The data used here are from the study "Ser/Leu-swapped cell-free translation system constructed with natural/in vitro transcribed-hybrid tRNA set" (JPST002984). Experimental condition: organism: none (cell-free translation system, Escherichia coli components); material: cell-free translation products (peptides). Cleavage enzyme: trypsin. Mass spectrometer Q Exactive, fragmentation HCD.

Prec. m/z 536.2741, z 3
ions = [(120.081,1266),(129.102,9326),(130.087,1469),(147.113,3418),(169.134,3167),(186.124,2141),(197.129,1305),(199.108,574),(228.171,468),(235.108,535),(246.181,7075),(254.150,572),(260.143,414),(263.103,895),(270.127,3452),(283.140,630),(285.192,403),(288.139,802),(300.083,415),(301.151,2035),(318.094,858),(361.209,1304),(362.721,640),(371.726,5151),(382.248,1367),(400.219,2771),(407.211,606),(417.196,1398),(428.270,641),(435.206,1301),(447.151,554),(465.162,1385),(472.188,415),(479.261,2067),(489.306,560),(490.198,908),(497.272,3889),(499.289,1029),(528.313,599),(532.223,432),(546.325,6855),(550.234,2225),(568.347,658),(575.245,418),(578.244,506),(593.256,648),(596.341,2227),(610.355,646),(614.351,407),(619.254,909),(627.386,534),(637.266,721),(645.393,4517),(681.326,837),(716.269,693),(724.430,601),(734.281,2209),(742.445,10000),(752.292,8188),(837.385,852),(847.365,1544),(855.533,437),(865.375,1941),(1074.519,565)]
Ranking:
#1 [Formyl]-KFDFDPSPVGKDVK: toss-up
#2 KFDFDPS[Formyl]PVGKDVK: long shot
Ion assignments for the leading candidate: 120.081 immonium F, 129.102 a1, 130.087 y1-NH3, 147.113 y1, 169.134 PV-CO internal, 186.124 GK internal, 197.129 PV internal, 228.171 y2-H2O, 235.108 FD-CO internal, 246.181 y2, 254.150 PVG internal, 263.103 FD internal, 285.192 VGK internal, 301.151 GKD internal, 361.209 y3, 362.721 y7-H2O²⁺, 371.726 y7²⁺, 382.248 PVGK internal, 400.219 VGKD internal, 489.306 y4, 497.272 PVGKD internal, 528.313 y5-H2O, 546.325 y5, 596.341 PVGKDV internal, 627.386 y6-H2O, 645.393 y6, 681.326 b12²⁺, 724.430 y7-H2O, 742.445 y7, 847.365 b7-H2O, 865.375 b7